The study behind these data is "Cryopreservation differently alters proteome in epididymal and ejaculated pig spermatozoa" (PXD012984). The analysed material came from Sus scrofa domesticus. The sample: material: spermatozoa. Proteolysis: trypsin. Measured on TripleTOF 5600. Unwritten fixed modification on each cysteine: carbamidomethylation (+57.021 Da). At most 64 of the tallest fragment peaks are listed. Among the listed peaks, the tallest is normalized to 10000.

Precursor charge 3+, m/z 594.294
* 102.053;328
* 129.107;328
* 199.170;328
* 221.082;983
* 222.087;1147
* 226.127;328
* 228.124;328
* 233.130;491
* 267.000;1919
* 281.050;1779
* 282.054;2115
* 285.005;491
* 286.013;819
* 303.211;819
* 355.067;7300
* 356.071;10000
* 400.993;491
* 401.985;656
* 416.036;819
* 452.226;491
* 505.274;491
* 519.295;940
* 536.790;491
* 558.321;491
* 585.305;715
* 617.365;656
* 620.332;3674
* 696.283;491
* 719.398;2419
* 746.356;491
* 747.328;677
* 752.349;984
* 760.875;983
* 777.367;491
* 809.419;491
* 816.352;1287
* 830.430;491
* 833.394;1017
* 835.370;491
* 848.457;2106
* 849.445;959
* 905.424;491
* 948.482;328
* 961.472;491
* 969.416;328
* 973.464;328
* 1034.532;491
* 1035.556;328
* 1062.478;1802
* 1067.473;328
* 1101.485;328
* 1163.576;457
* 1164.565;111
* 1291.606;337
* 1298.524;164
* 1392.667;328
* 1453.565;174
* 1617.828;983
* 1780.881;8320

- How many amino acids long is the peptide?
  15 amino acid residues.

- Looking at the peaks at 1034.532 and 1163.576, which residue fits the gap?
  A gap of 129.044 fits glutamate (E), residue mass 129.043.

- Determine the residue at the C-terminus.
  Residue: arginine (R).

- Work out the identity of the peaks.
  303.211 is y2; 519.295 is y4; 620.332 is y5; 719.398 is y6; 848.457 is y7; 1034.532 is y9; 1163.576 is y10; 1392.667 is y12; 760.875 is y13^2; 1617.828 is y14; 809.419 is y14^2; 747.328 is b6; 1062.478 is b9; 830.430 is y7-H2O; 752.349 is y13-NH3^2; 816.352 is b7-H2O; 233.130 is a2; 102.053 is Imm-E

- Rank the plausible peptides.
  - YPQTQESVEVTSEKR | 99%

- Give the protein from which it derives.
  Uncharacterized protein (A0A8D1BD12), residues 927 to 941; the same sequence is also encoded elsewhere (other genes: 11).

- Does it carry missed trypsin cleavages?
  missed=1; after K14.

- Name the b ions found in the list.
  b6 and b9.